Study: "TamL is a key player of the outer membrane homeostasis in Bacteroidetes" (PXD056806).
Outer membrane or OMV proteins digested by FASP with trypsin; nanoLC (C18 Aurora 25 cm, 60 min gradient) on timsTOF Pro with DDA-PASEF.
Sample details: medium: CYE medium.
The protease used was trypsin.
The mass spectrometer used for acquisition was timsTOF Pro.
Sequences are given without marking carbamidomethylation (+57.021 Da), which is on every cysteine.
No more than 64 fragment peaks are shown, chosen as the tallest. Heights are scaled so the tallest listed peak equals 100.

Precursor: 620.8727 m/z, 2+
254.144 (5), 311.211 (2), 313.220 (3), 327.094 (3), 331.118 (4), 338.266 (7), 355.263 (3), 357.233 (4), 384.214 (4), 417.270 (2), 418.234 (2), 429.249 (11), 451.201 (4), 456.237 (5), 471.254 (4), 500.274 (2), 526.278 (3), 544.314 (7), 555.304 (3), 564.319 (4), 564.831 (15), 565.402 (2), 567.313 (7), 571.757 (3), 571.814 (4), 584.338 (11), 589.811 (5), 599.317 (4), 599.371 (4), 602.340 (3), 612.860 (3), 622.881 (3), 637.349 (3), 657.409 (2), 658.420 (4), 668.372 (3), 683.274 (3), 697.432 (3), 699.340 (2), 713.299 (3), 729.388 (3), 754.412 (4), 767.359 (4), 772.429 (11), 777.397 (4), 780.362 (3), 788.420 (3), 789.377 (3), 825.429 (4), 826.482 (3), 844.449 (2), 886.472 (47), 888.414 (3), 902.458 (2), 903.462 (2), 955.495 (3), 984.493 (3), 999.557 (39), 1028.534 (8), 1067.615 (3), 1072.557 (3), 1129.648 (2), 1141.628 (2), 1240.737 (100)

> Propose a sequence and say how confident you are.
IKLNDLQGALR
Certainty: confident

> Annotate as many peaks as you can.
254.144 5 ?
311.211 2 ?
313.220 3 ?
327.094 3 ?
331.118 4 ?
338.266 7 ?
355.263 3 ?
357.233 4 ?
384.214 4 ?
417.270 2 ?
418.234 2 ?
429.249 11 ?
451.201 4 ?
456.237 5 ?
471.254 4 int. KLND
500.274 2 y9++
526.278 3 ?
544.314 7 y5+
555.304 3 ?
564.319 4 y10++
564.831 15 ?
565.402 2 ?
567.313 7 b5-NH3+
571.757 3 ?
571.814 4 ?
584.338 11 b5+
589.811 5 ?
599.317 4 ?
599.371 4 ?
602.340 3 ?
612.860 3 ?
622.881 3 ?
637.349 3 ?
657.409 2 y6+
658.420 4 ?
668.372 3 ?
683.274 3 ?
697.432 3 b6+
699.340 2 ?
713.299 3 ?
729.388 3 ?
754.412 4 y7-H2O+
767.359 4 ?
772.429 11 y7+
777.397 4 ?
780.362 3 ?
788.420 3 ?
789.377 3 ?
825.429 4 ?
826.482 3 ?
844.449 2 ?
886.472 47 y8+
888.414 3 ?
902.458 2 ?
903.462 2 ?
955.495 3 ?
984.493 3 ?
999.557 39 y9+
1028.534 8 ?
1067.615 3 ?
1072.557 3 ?
1129.648 2 ?
1141.628 2 ?
1240.737 100 p+

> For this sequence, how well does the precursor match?
The expected m/z is 620.8722, making the error +0.7 ppm.

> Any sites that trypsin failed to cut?
1; cleavage was missed after K2.

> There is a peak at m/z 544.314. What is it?
m/z 544.314 corresponds to y5+, i.e. the last 5 residues (QGALR), charge 1+.